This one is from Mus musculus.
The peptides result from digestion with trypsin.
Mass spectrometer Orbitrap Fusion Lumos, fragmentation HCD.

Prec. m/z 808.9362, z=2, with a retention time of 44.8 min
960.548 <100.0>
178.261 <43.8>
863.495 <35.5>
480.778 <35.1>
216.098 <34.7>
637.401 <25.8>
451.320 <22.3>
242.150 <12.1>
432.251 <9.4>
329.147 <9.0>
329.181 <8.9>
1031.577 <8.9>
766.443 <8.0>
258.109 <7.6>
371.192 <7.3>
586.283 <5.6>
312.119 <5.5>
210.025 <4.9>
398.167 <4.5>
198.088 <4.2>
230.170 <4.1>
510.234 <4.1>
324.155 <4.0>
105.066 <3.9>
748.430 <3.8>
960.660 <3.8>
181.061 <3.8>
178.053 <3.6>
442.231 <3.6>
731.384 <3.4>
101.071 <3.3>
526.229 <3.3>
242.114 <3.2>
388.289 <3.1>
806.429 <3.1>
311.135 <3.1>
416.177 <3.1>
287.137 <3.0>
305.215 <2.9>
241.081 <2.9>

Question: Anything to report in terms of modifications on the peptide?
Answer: Yes, as follows: a TMTpro tag on K11.

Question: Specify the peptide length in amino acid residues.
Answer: The peptide has 11 residues.

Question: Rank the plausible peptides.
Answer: SQLQEAPPEWK[TMTpro], firm

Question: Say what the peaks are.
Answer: immonium Q 101.071, b2-H2O 198.088, b2 216.098, int(QL) 242.150, int(QE) 258.109, whole tag 305.215, int(QEA-H2O) 311.135, int(PPE) 324.155, int(QEA) 329.147, b3 329.181, int(LQE) 371.192, int(LQEA) 442.231, y1 451.320, y5^2+ 480.778, int(PPEW) 510.234, b5 586.283, y2 637.401, y3-H2O 748.430, y3 766.443, y4 863.495, y5 960.548, y6 1031.577

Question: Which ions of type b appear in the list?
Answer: b2, b3 and b5.